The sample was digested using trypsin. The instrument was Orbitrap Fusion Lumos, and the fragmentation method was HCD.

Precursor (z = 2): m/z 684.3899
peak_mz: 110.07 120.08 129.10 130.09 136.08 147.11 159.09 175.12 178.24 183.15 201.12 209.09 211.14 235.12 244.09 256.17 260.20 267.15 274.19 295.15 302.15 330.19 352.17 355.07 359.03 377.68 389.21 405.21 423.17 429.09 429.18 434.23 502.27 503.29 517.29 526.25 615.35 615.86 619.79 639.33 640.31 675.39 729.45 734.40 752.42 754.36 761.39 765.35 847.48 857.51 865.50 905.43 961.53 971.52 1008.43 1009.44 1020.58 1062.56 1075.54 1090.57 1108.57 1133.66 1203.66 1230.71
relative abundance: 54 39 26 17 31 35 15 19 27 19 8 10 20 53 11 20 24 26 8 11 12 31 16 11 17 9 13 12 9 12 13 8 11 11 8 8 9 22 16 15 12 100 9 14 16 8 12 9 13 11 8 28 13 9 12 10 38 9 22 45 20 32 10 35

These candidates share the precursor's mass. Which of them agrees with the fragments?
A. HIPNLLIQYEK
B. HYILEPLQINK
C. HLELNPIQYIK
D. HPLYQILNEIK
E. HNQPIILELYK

Candidate D: HPLYQILNEIK. Ion matches (b and y): 4 for A, 3 for B, 5 for C, 14 for D and 3 for E.

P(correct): 99%
Peak labels:
y1 147.11
y2 260.20
y4 503.29
y6 729.45
y7 857.51
y8 1020.58
y9 1133.66
y10 1230.71
y10^2 615.86
b2 235.12
b5 639.33
b6 752.42
b7 865.50
b9 1108.57
y1-18 129.10
y1-17 130.09
y8-17^2 502.27
b3-18 330.19
b6-18 734.40
b7-18 847.48
b8-18 961.53
b9-18 1090.57
b10-18 1203.66
precursor-18^2 675.39
int PL-28 183.15
int PL 211.14
int NE 244.09
int LYQ 405.21
int PLYQI 615.35
immonium H 110.07
immonium Y 136.08
Apparently also in the isolation window: FFGLGSDGTVGANK [z=2] - b2 295.15, b3 352.17, y4 389.21, y10 905.43, y12 1075.54